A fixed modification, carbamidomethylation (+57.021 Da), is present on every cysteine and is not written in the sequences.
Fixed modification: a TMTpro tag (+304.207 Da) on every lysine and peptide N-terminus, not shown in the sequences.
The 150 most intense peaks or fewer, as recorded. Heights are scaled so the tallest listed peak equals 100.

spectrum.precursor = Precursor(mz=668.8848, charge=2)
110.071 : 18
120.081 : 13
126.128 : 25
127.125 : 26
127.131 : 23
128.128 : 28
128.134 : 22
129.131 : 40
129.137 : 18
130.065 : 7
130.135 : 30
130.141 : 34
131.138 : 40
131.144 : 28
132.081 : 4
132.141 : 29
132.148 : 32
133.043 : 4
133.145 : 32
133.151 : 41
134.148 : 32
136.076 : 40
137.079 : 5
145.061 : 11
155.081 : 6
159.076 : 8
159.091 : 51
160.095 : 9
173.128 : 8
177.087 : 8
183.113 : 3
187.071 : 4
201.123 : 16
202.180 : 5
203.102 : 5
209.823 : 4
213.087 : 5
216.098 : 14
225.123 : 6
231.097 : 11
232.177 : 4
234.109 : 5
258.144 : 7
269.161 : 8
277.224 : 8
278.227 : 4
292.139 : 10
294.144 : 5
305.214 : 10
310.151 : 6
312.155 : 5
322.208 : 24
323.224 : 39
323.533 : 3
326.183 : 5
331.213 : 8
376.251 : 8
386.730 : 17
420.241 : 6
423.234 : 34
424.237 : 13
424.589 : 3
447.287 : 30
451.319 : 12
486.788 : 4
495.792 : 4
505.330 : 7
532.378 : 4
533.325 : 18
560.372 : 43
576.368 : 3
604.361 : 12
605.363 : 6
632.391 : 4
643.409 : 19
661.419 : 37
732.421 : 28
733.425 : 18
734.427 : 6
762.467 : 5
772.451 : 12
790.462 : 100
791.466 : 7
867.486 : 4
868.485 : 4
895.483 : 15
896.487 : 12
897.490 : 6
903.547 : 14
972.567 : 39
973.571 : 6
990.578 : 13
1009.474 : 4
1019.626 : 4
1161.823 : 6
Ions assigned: 177.087 -> y2; 234.109 -> y3; 376.251 -> b1; 447.287 -> b2; 560.372 -> b3; 661.419 -> b4; 790.462 -> b5; 903.547 -> b6; 990.578 -> b7; 159.076 -> y2-H2O; 216.098 -> y3-H2O; 643.409 -> b4-H2O; 772.451 -> b5-H2O; 972.567 -> b7-H2O; 532.378 -> a3; 762.467 -> a5; 258.144 -> internal SLG; 305.214 -> intact tag; 126.128 -> reporter; 127.125 -> reporter; 127.131 -> reporter; 128.128 -> reporter; 128.134 -> reporter; 129.131 -> reporter; 129.137 -> reporter; 130.135 -> reporter; 130.141 -> reporter; 131.138 -> reporter; 131.144 -> reporter; 132.141 -> reporter; 132.148 -> reporter; 133.145 -> reporter; 133.151 -> reporter; 134.148 -> reporter; 791.466 -> b5 iso1; 973.571 -> b7-H2O iso1
Putative peptide: AALTELSLGSA [99%]
PTMs: only the fixed ones
Formula: C52[13C]7H102N12[15N]2O20
Share of listed intensity explained: 59%
Bonds covered: 9 of 10
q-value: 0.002
From protein: Apolipoprotein B-100 (APOB, P04114)
Protein positions: 1703-1713
Neutral mass: 1335.755 Da
Specificity: one end was not made by the enzyme
Residues whose order the peaks leave open: S10-A11

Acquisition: The sample analysed here came from Homo sapiens. Digestion was done with trypsin. MS/MS on Orbitrap Exploris 480, fragmentation by HCD.